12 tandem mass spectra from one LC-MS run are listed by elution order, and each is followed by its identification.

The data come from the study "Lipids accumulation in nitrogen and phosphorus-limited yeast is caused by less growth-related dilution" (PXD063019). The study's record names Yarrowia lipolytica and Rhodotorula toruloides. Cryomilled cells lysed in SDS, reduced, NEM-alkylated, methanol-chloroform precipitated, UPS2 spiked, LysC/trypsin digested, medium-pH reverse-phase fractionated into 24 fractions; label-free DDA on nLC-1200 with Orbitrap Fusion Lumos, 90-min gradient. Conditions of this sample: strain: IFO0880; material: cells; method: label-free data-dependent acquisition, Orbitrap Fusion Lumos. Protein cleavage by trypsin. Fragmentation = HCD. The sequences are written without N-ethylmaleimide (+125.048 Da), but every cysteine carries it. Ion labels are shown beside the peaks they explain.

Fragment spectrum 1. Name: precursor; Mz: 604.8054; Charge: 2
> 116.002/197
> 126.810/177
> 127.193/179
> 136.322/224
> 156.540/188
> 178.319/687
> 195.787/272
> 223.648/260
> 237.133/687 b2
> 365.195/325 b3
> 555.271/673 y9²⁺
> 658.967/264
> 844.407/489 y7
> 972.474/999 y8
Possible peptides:
1) VHQFYTSAQK: 90%
Modifications: none; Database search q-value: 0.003; Stretches of unproven order: F4-K10

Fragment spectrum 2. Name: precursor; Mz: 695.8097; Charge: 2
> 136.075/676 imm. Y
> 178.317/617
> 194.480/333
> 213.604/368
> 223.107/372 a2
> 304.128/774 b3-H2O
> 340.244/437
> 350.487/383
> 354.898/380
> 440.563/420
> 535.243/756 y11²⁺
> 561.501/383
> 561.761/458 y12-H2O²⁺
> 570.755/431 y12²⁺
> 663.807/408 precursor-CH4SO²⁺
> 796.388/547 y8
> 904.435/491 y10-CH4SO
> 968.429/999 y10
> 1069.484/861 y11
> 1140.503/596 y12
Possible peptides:
1) YSATGDM(+15.99)GSSASLK: 90%
Modifications: oxidation on M7; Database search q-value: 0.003; Stretches of unproven order: Y1-S2, G5-D6, M7-K14

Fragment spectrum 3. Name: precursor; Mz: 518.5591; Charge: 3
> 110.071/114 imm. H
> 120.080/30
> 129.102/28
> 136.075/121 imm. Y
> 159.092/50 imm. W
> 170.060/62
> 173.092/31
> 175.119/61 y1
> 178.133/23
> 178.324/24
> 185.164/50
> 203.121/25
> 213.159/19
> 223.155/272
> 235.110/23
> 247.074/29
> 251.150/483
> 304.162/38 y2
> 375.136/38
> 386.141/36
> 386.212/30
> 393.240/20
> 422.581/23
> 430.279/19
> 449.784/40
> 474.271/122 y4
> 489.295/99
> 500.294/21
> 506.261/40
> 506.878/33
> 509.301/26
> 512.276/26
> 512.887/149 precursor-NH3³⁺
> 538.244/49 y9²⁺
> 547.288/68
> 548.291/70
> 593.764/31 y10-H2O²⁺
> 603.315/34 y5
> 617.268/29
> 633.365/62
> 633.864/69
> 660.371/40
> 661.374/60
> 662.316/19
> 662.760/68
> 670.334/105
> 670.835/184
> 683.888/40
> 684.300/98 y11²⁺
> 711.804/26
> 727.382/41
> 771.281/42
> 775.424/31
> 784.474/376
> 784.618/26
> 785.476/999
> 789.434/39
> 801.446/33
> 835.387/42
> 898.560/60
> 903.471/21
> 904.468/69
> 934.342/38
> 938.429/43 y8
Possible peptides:
1) WYEHGDYEGLER: 99%
Modifications: none; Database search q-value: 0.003; Stretches of unproven order: Y2-E3, G5-Y7, G9-L10

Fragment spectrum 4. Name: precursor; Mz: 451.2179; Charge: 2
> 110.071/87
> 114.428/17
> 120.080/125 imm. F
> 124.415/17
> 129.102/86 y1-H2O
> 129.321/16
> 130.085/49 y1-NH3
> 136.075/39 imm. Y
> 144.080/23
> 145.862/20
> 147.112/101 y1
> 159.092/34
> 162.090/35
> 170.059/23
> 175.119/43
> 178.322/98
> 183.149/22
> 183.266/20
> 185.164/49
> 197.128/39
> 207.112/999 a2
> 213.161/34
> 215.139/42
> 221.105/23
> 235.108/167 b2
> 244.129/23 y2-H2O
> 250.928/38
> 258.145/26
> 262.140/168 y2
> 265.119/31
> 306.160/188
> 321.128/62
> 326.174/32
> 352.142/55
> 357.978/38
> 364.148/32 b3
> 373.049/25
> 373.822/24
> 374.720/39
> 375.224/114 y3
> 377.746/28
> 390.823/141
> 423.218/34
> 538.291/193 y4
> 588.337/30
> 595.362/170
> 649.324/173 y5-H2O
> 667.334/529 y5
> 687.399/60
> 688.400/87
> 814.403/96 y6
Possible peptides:
1) SFEYLDK: 99%
Modifications: none; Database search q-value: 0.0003; Stretches of unproven order: none

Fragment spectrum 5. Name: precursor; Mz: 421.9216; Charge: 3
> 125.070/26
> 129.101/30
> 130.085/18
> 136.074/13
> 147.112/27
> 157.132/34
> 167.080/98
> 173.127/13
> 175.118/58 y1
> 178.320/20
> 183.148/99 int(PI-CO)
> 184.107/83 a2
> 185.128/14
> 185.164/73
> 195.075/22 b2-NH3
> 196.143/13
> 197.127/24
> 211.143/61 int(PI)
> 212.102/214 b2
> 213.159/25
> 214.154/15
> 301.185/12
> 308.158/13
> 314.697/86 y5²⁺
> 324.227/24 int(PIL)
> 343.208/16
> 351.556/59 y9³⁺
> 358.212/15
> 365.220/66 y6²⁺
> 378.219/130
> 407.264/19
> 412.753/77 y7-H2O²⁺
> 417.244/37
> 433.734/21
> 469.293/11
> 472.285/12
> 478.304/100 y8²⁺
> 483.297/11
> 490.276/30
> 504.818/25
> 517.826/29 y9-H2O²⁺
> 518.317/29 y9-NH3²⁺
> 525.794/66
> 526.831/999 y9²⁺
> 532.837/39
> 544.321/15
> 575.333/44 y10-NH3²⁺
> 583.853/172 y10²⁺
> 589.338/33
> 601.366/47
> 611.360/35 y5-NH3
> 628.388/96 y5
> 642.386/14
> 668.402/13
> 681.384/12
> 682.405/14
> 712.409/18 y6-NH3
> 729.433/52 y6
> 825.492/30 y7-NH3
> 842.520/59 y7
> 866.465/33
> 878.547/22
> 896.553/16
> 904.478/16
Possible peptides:
1) PNPILTPSIRR: 99%
Modifications: none; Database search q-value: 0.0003; Stretches of unproven order: P7-R10
Likely co-fragmented peptide: IVALNAHHFLK/3 at m/z 421.58, with y1 (147.112), b2 (213.159), y3 (407.264), y4 (544.321), y5 (681.384), y7 (866.465)

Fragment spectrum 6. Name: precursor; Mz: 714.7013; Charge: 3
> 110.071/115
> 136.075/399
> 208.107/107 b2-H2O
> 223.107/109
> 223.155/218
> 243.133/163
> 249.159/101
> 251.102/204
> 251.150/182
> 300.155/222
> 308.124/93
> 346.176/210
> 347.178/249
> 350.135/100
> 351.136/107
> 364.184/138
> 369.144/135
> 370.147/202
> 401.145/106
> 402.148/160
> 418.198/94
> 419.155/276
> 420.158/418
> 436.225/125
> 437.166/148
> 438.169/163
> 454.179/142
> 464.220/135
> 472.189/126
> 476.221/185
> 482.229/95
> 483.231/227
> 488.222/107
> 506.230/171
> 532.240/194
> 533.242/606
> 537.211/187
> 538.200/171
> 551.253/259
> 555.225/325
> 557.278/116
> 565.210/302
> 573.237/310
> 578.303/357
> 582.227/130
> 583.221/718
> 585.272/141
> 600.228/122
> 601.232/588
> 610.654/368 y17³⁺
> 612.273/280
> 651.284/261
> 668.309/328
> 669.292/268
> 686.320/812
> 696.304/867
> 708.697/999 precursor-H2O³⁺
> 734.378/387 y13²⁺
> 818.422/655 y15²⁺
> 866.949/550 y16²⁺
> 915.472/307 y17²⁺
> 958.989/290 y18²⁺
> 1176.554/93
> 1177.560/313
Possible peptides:
1) QPSPPPAPPSAGIDIEEQRR: 90%
Modifications: none; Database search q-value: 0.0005; Stretches of unproven order: Q1-P2, P6-A7, P8-R20

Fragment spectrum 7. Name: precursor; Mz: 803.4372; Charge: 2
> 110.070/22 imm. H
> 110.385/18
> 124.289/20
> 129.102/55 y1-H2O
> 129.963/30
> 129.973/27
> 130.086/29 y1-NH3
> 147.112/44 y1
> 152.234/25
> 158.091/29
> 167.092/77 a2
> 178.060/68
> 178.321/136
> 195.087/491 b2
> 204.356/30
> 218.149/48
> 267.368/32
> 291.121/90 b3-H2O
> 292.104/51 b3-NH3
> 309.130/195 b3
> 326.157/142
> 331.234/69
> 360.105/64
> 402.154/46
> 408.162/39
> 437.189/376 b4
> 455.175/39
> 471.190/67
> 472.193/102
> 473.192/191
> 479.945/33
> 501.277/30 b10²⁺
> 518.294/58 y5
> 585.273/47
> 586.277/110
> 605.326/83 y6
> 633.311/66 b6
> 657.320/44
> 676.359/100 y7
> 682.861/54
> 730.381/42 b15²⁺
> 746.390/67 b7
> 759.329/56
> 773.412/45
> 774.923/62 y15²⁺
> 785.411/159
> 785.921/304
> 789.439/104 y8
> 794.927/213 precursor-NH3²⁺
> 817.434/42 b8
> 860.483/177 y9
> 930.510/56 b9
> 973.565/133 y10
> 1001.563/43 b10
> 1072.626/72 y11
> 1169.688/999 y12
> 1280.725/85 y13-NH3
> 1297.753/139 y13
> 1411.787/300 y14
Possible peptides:
1) GHNQPVLALASSGNIK: 99%
Modifications: none; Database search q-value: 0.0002; Stretches of unproven order: S12-I15

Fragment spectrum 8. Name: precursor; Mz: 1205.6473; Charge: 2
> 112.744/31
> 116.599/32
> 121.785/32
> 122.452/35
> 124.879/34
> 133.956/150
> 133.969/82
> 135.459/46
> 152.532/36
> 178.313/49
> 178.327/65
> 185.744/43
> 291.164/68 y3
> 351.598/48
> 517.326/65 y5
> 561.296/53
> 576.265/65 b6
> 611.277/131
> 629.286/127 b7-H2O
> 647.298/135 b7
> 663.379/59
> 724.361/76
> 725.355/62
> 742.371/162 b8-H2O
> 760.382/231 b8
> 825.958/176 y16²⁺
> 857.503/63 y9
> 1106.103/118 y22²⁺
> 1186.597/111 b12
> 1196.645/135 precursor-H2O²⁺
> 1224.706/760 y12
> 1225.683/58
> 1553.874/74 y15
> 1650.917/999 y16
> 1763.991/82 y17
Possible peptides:
1) AQTTSSAIPITDPNRPGSVILGSK: 90%
Modifications: none; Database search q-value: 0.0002; Stretches of unproven order: A1-Q2, T3-S6, I10-D12, P13-R15, P16-V19, G22-K24

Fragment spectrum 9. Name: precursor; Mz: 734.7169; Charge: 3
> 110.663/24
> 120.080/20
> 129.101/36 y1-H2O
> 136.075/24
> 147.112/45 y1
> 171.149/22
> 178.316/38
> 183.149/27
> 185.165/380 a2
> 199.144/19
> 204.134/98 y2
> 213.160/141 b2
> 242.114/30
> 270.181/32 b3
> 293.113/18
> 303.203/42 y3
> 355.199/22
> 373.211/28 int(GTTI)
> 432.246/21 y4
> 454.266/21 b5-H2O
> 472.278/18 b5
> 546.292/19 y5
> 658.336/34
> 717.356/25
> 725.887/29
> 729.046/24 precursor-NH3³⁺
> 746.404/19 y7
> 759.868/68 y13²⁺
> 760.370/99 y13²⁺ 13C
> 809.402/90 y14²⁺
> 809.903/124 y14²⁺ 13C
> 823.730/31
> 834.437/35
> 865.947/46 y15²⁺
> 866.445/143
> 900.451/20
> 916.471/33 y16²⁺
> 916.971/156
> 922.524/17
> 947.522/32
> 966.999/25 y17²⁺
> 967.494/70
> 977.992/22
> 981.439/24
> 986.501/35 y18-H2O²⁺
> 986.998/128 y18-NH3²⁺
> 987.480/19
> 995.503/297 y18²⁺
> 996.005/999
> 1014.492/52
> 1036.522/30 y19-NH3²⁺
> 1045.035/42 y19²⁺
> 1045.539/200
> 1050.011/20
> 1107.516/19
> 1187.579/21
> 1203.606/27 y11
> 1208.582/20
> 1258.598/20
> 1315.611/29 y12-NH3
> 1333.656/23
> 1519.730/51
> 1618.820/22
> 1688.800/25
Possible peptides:
1) IVGTTIVWEGERDTVNEVGK: 99%
Modifications: none; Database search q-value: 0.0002; Stretches of unproven order: W8-E9, G10-D13, T14-V15

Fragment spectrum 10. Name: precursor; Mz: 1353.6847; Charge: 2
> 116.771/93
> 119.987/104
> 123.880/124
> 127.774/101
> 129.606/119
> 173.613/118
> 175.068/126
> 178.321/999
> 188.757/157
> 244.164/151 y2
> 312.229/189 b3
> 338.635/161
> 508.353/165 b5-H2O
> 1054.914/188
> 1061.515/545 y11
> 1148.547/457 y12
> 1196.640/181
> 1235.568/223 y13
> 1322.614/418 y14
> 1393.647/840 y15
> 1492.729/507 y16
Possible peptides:
1) LVVITQGSDSTIVASSSPSDSGLSSSPK: 90%
Modifications: none; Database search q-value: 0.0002; Protein's organism: Rhodotorula toruloides; Stretches of unproven order: L1-V3, I4-I12, P18-S26, P27-K28

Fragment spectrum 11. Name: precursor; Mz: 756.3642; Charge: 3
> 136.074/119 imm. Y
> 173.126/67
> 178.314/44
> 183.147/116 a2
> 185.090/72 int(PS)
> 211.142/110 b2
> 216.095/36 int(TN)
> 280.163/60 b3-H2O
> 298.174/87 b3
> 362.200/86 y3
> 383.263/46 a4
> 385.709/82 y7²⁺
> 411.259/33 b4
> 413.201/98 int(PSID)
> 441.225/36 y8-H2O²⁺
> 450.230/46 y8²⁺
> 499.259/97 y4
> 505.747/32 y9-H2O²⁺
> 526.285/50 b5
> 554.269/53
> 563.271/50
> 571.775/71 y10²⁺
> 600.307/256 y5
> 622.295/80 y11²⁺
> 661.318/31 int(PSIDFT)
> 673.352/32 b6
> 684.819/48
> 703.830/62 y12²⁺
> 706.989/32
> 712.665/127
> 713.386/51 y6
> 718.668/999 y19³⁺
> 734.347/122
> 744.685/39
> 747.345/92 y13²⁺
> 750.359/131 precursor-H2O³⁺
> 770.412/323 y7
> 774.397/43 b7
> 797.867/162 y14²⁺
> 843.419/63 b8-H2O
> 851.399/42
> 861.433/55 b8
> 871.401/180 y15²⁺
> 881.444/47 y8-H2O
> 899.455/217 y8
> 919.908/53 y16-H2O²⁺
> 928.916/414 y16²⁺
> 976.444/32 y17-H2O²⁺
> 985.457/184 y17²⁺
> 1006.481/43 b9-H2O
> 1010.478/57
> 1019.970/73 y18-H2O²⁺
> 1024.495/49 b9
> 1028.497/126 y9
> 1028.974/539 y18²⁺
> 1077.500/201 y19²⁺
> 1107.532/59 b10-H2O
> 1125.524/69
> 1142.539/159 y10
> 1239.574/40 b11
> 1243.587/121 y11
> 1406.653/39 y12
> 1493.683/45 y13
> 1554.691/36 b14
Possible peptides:
1) LPSIDFTSYTNEEGITHNTK: 99%
Modifications: none; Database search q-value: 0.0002; Stretches of unproven order: N18-K20

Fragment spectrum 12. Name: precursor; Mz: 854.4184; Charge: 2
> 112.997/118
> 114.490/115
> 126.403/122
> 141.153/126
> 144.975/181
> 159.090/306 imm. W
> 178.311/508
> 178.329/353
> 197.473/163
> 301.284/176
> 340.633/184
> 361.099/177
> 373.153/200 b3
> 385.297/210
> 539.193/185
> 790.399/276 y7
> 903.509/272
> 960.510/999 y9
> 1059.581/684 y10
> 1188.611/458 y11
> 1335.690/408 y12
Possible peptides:
1) EGWFEVGLANETLSR: 90%
Modifications: none; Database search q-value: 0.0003; Stretches of unproven order: E1-W3, G7-L8, A9-R15